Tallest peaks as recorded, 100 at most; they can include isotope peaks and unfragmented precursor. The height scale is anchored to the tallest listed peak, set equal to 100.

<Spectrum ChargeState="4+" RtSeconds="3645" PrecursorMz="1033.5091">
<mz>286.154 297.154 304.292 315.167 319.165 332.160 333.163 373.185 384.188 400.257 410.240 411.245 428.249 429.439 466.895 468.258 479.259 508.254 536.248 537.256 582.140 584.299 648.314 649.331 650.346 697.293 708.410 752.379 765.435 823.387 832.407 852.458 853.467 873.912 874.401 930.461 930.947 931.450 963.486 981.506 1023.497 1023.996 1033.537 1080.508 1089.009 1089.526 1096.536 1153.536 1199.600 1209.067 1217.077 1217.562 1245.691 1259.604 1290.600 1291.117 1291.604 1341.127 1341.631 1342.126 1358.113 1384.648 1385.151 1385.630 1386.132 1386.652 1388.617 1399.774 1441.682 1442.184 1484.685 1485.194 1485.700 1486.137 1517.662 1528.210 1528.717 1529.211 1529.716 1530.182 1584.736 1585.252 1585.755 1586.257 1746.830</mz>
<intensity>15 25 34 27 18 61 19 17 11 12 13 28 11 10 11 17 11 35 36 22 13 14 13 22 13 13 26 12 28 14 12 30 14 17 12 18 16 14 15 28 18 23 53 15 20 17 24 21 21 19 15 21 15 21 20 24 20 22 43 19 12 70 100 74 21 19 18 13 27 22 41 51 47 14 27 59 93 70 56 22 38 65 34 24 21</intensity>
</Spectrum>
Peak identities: 286.154 VW internal; 315.167 IGGS internal; 332.160 b3-18; 333.163 b3-18 13C; 373.185 SVW internal; 411.245 y3; 508.254 a4; 536.248 b4; 537.256 b4 13C; 649.331 b5; 708.410 y6; 765.435 y7; 823.387 y14^2+; 832.407 b8-18; 852.458 y8; 853.467 y8 13C; 873.912 y15^2+; 930.461 y16^2+; 963.486 b9; 981.506 y9; 1023.497 y17^2+; 1023.996 y17^2+ 13C; 1080.508 y18-17^2+; 1089.009 y18^2+; 1096.536 y10; 1217.077 y20^2+; 1259.604 y11; 1290.600 y21^2+; 1341.127 y22^2+; 1341.631 y22^2+ 13C; 1342.126 y22^2+ 13C2; 1384.648 y23^2+; 1385.151 y23^2+ 13C; 1388.617 y12; 1484.685 y25^2+; 1485.194 y25^2+ 13C; 1485.700 y25^2+ 13C2; 1517.662 y13; 1528.210 y26^2+; 1528.717 y26^2+ 13C; 1529.211 y26^2+ 13C2; 1529.716 y26^2+ 13C3; 1584.736 y27^2+; 1746.830 y15
Proposed sequence: YSVWIGGSILSSLSTFQQMWITKEEYDESGPSIVHR, very strong, 99%
Mods: none | Share of listed intensity explained: 62% | Bond coverage: 23 of 35 | Organism: Toxoplasma gondii | Measured neutral mass: 4130.007 Da | Residues whose order the peaks leave open: Y1-W4, G6-I9, S12-L13, P31-I33, V34-R36

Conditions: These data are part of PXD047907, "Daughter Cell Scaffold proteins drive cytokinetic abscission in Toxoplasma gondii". Sample organism: Toxoplasma gondii GT1. Recorded for this sample: material: tachyzoites. For digestion, trypsin was used. The instrument was Q Exactive.